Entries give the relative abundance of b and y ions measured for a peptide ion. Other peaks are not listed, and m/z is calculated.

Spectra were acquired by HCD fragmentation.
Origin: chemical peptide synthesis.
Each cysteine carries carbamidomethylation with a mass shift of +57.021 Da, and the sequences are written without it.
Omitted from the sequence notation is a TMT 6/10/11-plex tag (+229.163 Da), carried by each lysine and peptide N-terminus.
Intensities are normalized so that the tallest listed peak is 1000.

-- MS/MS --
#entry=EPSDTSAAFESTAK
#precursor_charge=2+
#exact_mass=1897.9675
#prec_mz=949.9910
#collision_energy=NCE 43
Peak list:
	359.21 <1000> [b(1)+]
	376.28 <430> [y(1)+]
	447.31 <280> [y(2)+]
	456.27 <60> [b(2)+]
	543.30 <40> [b(3)+]
	548.36 <130> [y(3)+]
	635.39 <210> [y(4)+]
	658.32 <370> [b(4)+]
	759.37 <60> [b(5)+]
	764.44 <90> [y(5)+]
	846.40 <90> [b(6)+]
	911.50 <80> [y(6)+]
	917.44 <90> [b(7)+]
	982.54 <60> [y(7)+]
	988.48 <90> [b(8)+]
	1053.58 <30> [y(8)+]
	1135.55 <30> [b(9)+]
	1140.61 <30> [y(9)+]
	1241.66 <20> [y(10)+]
	1264.59 <20> [b(10)+]
	1351.62 <10> [b(11)+]
	1540.77 <20> [y(13)+]

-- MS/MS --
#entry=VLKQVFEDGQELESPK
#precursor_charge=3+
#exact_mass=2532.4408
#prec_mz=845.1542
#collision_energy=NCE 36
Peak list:
	237.17 <60> [y(2)++]
	280.68 <10> [y(3)++]
	329.24 <220> [b(1)+]
	376.28 <280> [y(1)+]
	400.29 <130> [b(3)++]
	442.32 <100> [b(2)+]
	464.32 <360> [b(4)++]
	473.33 <1000> [y(2)+]
	513.86 <370> [b(5)++]
	560.36 <550> [y(3)+]
	587.39 <210> [b(6)++]
	651.91 <230> [b(7)++]
	689.40 <340> [y(4)+]
	709.43 <680> [b(8)++]
	737.94 <150> [b(9)++]
	799.58 <50> [b(3)+]
	801.97 <290> [b(10)++]
	802.49 <440> [y(5)+]
	866.49 <390> [b(11)++]
	923.03 <110> [b(12)++]
	927.64 <60> [b(4)+]
	931.53 <130> [y(6)+]
	987.55 <100> [b(13)++]
	1026.71 <50> [b(5)+]
	1031.07 <40> [b(14)++]
	1046.57 <20> [y(14)++]
	1059.59 <20> [y(7)+]
	1103.11 <40> [y(15)++]
	1116.61 <160> [y(8)+]
	1173.78 <30> [b(6)+]
	1231.64 <50> [y(9)+]
	1302.82 <20> [b(7)+]
	1360.68 <30> [y(10)+]
	1417.85 <40> [b(8)+]
	1474.87 <20> [b(9)+]
	1507.75 <30> [y(11)+]
	1731.97 <10> [b(11)+]

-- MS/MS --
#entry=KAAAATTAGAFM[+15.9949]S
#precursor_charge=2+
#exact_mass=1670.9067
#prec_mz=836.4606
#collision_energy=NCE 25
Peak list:
	253.09 <270> [y(2)+]
	400.15 <310> [y(3)+]
	471.19 <40> [y(4)+]
	486.82 <30> [b(6)++]
	528.21 <110> [y(5)+]
	537.34 <70> [b(7)++]
	572.86 <140> [b(8)++]
	587.43 <40> [b(1)+]
	599.25 <90> [y(6)+]
	601.37 <230> [b(9)++]
	636.89 <880> [b(10)++]
	658.47 <20> [b(2)+]
	700.30 <50> [y(7)+]
	710.42 <1000> [b(11)++]
	729.50 <30> [b(3)+]
	783.94 <880> [b(12)++]
	800.54 <60> [b(4)+]
	801.34 <30> [y(8)+]
	871.58 <70> [b(5)+]
	872.38 <10> [y(9)+]
	972.62 <70> [b(6)+]
	1073.67 <90> [b(7)+]
	1144.71 <120> [b(8)+]
	1201.73 <50> [b(9)+]
	1272.77 <160> [b(10)+]
	1419.84 <70> [b(11)+]

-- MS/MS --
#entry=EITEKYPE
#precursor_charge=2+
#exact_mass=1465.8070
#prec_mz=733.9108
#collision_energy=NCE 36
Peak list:
	245.11 <380> [y(2)+]
	359.21 <1000> [b(1)+]
	408.18 <120> [y(3)+]
	472.30 <500> [b(2)+]
	530.33 <940> [b(5)++]
	573.34 <360> [b(3)+]
	611.86 <890> [b(6)++]
	702.39 <730> [b(4)+]
	765.43 <370> [y(4)+]
	894.48 <240> [y(5)+]
	995.52 <480> [y(6)+]
	1059.65 <170> [b(5)+]
	1108.61 <370> [y(7)+]

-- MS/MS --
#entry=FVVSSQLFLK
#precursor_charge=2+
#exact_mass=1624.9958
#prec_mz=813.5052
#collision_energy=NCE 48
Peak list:
	376.28 <330> [y(1)+]
	377.24 <1000> [b(1)+]
	476.31 <540> [b(2)+]
	489.36 <150> [y(2)+]
	575.38 <230> [b(3)+]
	636.43 <80> [y(3)+]
	662.41 <120> [b(4)+]
	749.44 <60> [b(5)+]
	877.50 <80> [b(6)+]
	990.58 <30> [b(7)+]

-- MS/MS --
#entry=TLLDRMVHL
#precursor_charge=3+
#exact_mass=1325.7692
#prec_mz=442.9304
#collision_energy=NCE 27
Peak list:
	132.10 <120> [y(1)+]
	269.16 <80> [y(2)+]
	328.19 <60> [y(5)++]
	414.76 <60> [b(5)++]
	444.30 <60> [b(2)+]
	480.28 <120> [b(6)++]
	529.82 <1000> [b(7)++]
	598.34 <660> [b(8)++]
	672.41 <60> [b(4)+]

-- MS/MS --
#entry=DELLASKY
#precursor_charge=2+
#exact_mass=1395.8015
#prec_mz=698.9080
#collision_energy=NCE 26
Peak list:
	345.20 <290> [b(1)+]
	474.24 <390> [b(2)+]
	539.34 <90> [y(2)+]
	587.32 <450> [b(3)+]
	608.37 <1000> [b(7)++]
	626.37 <370> [y(3)+]
	697.41 <840> [y(4)+]
	700.41 <650> [b(4)+]
	771.45 <450> [b(5)+]
	810.49 <510> [y(5)+]
	858.48 <110> [b(6)+]
	923.58 <510> [y(6)+]
	1052.62 <390> [y(7)+]

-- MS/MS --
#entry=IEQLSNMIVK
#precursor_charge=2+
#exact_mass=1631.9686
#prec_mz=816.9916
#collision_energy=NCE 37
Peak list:
	343.25 <500> [b(1)+]
	376.28 <1000> [y(1)+]
	472.30 <550> [b(2)+]
	475.34 <525> [y(2)+]
	588.43 <225> [y(3)+]
	600.36 <675> [b(3)+]
	713.44 <375> [b(4)+]
	719.47 <200> [y(4)+]
	800.47 <225> [b(5)+]
	833.51 <150> [y(5)+]
	914.51 <400> [b(6)+]
	920.54 <350> [y(6)+]
	1033.63 <225> [y(7)+]
	1045.55 <500> [b(7)+]
	1158.64 <325> [b(8)+]
	1161.69 <100> [y(8)+]
	1257.71 <225> [b(9)+]
	1290.73 <200> [y(9)+]

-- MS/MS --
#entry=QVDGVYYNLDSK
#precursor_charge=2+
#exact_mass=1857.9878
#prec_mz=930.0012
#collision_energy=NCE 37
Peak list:
	358.23 <790> [b(1)+]
	376.28 <220> [y(1)+]
	457.30 <240> [b(2)+]
	463.31 <1000> [y(2)+]
	572.32 <840> [b(3)+]
	578.33 <210> [y(3)+]
	629.35 <400> [b(4)+]
	691.42 <140> [y(4)+]
	728.41 <420> [b(5)+]
	805.46 <180> [y(5)+]
	891.48 <260> [b(6)+]
	968.53 <160> [y(6)+]
	1054.54 <100> [b(7)+]
	1131.59 <170> [y(7)+]
	1168.58 <110> [b(8)+]
	1230.66 <20> [y(8)+]
	1281.67 <30> [b(9)+]
	1287.68 <170> [y(9)+]
	1396.69 <90> [b(10)+]
	1402.71 <60> [y(10)+]
	1483.73 <20> [b(11)+]
	1501.77 <60> [y(11)+]